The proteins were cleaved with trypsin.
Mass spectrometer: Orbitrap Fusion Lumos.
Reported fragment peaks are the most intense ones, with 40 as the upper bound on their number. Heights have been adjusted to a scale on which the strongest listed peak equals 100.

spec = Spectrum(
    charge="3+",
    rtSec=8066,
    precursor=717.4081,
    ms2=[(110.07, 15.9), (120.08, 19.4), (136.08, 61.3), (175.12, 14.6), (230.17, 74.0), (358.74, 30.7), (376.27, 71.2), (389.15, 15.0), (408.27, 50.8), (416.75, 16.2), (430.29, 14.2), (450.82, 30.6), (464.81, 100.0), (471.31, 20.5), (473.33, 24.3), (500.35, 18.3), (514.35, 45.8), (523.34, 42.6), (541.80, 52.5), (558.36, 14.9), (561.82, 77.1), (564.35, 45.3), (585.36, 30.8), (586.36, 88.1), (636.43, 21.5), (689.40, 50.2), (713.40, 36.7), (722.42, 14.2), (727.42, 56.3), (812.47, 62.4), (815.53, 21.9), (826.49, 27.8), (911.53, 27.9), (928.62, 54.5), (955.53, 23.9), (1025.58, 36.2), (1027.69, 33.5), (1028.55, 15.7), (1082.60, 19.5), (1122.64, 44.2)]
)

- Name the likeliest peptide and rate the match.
    (tmt)-SLPEGVVNGIEVYSTK(tmt) | confident, 99%

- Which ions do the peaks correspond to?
  tag ion: 230.17
y1: 376.27
b6: 812.47
Y immonium: 136.08
y4: 727.42
y3: 564.35
b5: 713.40
b8: 1025.58
b7: 911.53
y5: 826.49
y6: 955.53
b9: 1082.60
b2: 430.29